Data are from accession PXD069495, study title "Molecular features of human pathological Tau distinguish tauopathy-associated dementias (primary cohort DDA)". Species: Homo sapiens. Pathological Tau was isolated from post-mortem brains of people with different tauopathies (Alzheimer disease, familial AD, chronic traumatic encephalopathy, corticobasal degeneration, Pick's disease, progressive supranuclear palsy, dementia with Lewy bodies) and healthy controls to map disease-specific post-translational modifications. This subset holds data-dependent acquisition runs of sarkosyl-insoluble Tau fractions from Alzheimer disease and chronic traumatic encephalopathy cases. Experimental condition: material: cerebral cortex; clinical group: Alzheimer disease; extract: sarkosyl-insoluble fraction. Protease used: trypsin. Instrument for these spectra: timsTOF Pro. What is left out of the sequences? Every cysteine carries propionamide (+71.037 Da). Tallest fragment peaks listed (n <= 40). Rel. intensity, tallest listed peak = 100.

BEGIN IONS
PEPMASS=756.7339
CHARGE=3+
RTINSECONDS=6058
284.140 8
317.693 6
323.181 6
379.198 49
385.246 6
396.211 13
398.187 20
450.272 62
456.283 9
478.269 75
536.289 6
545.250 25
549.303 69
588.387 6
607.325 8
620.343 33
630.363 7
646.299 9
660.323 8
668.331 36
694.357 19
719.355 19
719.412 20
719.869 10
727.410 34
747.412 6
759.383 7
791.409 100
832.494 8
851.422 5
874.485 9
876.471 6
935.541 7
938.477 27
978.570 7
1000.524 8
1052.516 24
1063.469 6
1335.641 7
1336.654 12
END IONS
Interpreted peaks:
536.289  y4
607.325  y5
694.357  y6
791.409  y7
396.211  y7++
938.477  y8
1052.516  y9
1335.641  y11
668.331  y11++
379.198  b4
478.269  b5
549.303  b6
620.343  b7
719.412  b8
832.494  b9
727.410  y7-CH4SO
874.485  y8-CH4SO
450.272  a5
284.140  internal PW
385.246  internal AVIT
545.250  internal PWNF
Proposed sequence: (pyro)-QPIGVAAVITPWNFPSAM(ox)ITR (99%)
Modifications: cyclisation to pyroglutamate on the N-terminus and oxidation on M18
Chemical formula: C105H162N26O28S
Calculated monoisotopic mass: 2267.1773 Da
Matched intensity: 80%
Source protein: Succinate-semialdehyde dehydrogenase, mitochondrial (ALDH5A1, P51649)
Protein positions: 193-213
Protein's organism: Homo sapiens
Observed mass: 2267.180 Da
Stretches of unproven order: Q1-G4, P11-W12, M18-R21